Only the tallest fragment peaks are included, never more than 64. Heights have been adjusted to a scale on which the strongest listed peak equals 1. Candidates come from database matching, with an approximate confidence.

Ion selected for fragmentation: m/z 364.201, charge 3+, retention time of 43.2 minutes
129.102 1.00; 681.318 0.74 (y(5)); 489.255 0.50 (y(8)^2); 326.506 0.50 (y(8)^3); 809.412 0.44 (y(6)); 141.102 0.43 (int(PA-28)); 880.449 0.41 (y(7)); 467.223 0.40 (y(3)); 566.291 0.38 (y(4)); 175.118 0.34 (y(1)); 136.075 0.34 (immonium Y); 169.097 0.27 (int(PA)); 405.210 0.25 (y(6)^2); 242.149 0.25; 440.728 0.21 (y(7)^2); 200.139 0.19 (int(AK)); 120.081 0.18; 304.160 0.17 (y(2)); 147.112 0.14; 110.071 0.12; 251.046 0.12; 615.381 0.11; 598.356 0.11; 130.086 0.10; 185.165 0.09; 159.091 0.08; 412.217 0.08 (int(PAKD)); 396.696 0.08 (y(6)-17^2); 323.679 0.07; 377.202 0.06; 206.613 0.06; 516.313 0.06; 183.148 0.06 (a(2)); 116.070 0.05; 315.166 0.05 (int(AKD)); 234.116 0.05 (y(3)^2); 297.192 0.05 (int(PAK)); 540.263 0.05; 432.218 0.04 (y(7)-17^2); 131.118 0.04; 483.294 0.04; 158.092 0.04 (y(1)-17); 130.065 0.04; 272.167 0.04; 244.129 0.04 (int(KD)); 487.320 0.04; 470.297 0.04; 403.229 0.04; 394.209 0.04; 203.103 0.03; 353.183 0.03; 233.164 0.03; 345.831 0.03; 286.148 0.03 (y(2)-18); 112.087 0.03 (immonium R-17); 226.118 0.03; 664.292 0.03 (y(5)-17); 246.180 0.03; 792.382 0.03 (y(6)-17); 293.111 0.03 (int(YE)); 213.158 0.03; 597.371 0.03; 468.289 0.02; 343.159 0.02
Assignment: LPAKDVYER
Probability: 99%
Chemical formula: C49H79N13O15
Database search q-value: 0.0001
Protein: Podocalyxin (PODXL, O00592)
Location: 419-427
Order not shown by the fragments: none

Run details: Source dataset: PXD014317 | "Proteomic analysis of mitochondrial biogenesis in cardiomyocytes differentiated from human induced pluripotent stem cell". Species in the dataset: Homo sapiens and Mus musculus. Conditions of this sample: material: iPSC-derived cardiomyocytes; time: day 13 of differentiation; extract: mitochondria-enriched protein extract. Protease used: trypsin. Recorded on Q Exactive.